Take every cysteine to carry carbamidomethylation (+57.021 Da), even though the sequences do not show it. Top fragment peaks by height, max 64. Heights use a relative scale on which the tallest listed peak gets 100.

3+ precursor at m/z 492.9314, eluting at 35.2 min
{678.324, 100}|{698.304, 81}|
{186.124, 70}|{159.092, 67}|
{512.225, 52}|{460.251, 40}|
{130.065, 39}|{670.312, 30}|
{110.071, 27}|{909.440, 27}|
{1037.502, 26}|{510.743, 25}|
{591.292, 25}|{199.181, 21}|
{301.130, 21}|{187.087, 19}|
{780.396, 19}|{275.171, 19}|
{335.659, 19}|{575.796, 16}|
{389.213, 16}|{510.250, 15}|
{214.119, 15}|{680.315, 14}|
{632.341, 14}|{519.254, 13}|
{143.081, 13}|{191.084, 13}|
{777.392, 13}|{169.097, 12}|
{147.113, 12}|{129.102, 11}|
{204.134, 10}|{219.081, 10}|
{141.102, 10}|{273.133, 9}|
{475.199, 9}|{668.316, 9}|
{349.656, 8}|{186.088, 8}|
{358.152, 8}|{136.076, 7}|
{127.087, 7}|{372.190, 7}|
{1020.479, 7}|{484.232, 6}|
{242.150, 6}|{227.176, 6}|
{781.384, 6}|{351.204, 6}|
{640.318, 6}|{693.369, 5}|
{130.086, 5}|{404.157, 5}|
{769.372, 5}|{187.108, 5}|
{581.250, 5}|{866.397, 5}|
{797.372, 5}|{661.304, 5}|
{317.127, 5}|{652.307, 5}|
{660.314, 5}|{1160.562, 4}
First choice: NVLIQESENFRK
Est. probability: 0.99
Mods: none
Matched intensity: 25%
Backbone bonds with an ion: 7 of 11
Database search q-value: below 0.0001
From protein: Liprin-alpha-2 (Ppfia2, Q8BSS9)
Location: 495-506
Organism: Mus musculus
Precursor neutral mass: 1475.772 Da
Annotated peaks: 129.102 -> y1-H2O; 130.086 -> y1-NH3; 147.113 -> y1; 186.124 -> a2; 214.119 -> b2; 510.250 -> y8-H2O²⁺; 510.743 -> y8-NH3²⁺; 519.254 -> y8²⁺; 575.796 -> y9²⁺; 632.341 -> y10²⁺; 693.369 -> y5; 780.396 -> y6; 909.440 -> y7; 1020.479 -> y8-NH3; 1037.502 -> y8
Looks chimeric with: HYGPGWVSMANAGK, 3+, precursor 492.23. Ions: 204.134 -> y2; 275.171 -> y3; 301.130 -> b2; 358.152 -> b3; 389.213 -> y4; 460.251 -> y5; 512.225 -> b5; 591.292 -> y6; 678.324 -> y7; 698.304 -> b6; 777.392 -> y8; 797.372 -> b7

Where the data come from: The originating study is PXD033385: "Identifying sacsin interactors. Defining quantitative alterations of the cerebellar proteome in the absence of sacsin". Species in the dataset: Homo sapiens and Mus musculus. Recorded for this sample: strain: C57BL/6; material: cerebellum; genotype: Sacs knockout; extract: whole tissue lysate (8 M urea); method: Orbitrap Exploris 480. Cleavage enzyme: trypsin. Fragmented using HCD.